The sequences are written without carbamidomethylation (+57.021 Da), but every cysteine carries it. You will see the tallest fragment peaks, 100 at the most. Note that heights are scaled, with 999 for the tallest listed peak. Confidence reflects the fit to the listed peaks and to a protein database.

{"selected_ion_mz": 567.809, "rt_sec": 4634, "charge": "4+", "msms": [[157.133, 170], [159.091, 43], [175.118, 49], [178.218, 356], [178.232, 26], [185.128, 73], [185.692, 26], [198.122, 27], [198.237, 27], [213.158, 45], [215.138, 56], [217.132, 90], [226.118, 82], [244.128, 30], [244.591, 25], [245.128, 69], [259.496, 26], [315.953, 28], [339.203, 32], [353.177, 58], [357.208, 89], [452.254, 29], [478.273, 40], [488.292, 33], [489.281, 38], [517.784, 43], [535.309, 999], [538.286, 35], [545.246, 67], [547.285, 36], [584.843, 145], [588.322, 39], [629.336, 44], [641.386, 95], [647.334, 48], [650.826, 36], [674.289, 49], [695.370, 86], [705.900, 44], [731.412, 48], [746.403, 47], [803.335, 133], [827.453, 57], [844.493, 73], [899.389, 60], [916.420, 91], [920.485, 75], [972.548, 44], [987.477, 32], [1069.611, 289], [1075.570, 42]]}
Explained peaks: [(157.133, "a(2)"), (159.091, "imm. W"), (175.118, "y(1)"), (185.128, "b(2)"), (198.122, "int(PQ-CO)"), (213.158, "int(IV)"), (217.132, "int(PF-CO)"), (226.118, "int(PQ)"), (245.128, "int(PF)"), (339.203, "int(PQI)"), (357.208, "y(8)+++"), (478.273, "y(7)-NH3++"), (489.281, "y(4)"), (535.309, "y(8)++"), (584.843, "y(9)++"), (641.386, "y(10)++"), (674.289, "int(PFWNE)"), (695.370, "y(16)+++"), (705.900, "y(11)++"), (731.412, "y(5)"), (803.335, "int(PFWNEE)"), (827.453, "y(13)++"), (844.493, "y(6)"), (920.485, "y(14)++"), (972.548, "y(7)"), (987.477, "b(8)"), (1069.611, "y(8)")]
Peptide: ALPFWNEEIVPQIK[+114.0429]EGKR
Match confidence: likely, 80%
Other contenders: ALPFWNEEIVPQIKEGK[+114.0429]R (unlikely, 15%)
Precursor neutral mass: 2267.207 Da

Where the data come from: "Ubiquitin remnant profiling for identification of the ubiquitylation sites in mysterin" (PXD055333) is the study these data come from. Biological source: Homo sapiens. Digest: trypsin. Fragmentation by HCD; spectra measured on Orbitrap Fusion Lumos.